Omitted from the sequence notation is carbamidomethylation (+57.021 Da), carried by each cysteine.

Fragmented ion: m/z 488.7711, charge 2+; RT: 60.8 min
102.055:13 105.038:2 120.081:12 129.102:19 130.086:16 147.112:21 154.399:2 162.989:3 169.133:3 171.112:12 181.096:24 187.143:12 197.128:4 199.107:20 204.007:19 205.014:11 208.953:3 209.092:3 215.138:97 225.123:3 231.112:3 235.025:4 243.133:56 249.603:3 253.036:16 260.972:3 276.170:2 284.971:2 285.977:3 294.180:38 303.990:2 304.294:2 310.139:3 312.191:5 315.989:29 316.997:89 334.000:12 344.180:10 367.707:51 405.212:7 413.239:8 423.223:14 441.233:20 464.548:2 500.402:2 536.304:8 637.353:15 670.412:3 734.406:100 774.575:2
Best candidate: IEPTLEFK
Conf.: 0.99
Modifications: none; Intensity explained: 70%; Backbone bonds with an ion: 6 of 7; From protein: glutamate dehydrogenase [NAD(P)(+)] (bma-gdh-1.1, A0A0K0JSW1); Residues: 472-479; Precursor neutral mass: 975.528 Da; Order not shown by the fragments: I1-E2
Peaks accounted for:
147.112 → y(1)
294.180 → y(2)
423.223 → y(3)
536.304 → y(4)
637.353 → y(5)
734.406 → y(6)
367.707 → y(6)(2+)
243.133 → b(2)
441.233 → b(4)
129.102 → y(1)-H2O
130.086 → y(1)-NH3
276.170 → y(2)-H2O
405.212 → y(3)-H2O
225.123 → b(2)-H2O
215.138 → a(2)
312.191 → a(3)
413.239 → a(4)
171.112 → internal-PT-CO
181.096 → internal-PT-H2O
199.107 → internal-PT
344.180 → internal-TLE
102.055 → Imm-E
120.081 → Imm-F

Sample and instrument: The sample derives from Brugia malayi. Sample details: material: whole worms; time: adult female; treatment: PNGase F deglycosylation in 18O water; extract: total tryptic peptides (no enrichment). The digestion used trypsin. Instrument: Q Exactive (fragmentation by HCD).